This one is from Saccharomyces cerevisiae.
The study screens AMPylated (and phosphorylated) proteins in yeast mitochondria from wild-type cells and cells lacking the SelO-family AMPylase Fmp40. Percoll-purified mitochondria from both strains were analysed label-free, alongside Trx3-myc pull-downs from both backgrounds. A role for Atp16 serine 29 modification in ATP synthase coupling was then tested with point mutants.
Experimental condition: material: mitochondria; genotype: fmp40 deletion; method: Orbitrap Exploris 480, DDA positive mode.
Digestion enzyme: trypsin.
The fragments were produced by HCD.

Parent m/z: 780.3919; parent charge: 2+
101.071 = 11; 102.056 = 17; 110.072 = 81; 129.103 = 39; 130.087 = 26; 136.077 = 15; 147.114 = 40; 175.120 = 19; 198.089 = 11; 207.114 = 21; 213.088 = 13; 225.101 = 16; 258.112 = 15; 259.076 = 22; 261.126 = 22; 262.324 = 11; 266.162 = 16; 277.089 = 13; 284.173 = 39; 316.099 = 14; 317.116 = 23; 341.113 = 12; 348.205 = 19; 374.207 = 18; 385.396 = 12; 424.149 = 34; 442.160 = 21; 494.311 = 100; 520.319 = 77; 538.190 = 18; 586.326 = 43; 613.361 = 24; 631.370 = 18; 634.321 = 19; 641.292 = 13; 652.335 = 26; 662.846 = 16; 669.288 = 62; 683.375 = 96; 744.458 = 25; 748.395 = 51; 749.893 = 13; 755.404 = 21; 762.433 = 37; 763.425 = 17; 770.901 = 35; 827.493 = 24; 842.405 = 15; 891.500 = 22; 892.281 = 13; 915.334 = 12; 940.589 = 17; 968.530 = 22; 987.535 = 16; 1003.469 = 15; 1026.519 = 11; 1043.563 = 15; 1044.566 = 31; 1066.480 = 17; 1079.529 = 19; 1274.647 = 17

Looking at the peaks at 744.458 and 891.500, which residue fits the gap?
Observed 147.042, residue mass 147.035, matched to methionine (M) with oxidation.

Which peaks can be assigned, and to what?
y1 = 147.114; y2 = 284.173; y4 = 494.311; y5 = 631.370; y6 = 744.458; y7 = 891.500; b4 = 341.113; b5 = 442.160; b7 = 669.288; b10 = 1066.480; y1-H2O = 129.103; y1-NH3 = 130.087; y2-H2O = 266.162; y7-CH4SO = 827.493; b5-H2O = 424.149; b6-H2O = 538.190; a7 = 641.292; precursor-CH4SO²⁺ = 748.395; LHP internal = 348.205; immonium Q = 101.071; immonium H = 110.072

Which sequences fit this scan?
1. [Gln->pyro-Glu]-QDGGTNLM[Oxidation]LHPLHK [99%]

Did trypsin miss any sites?
No, none.

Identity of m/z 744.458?
The ion y6 accounts for m/z 744.458: the last 6 residues (LHPLHK), charge 1+.

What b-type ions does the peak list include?
b4, b5, b7 and b10.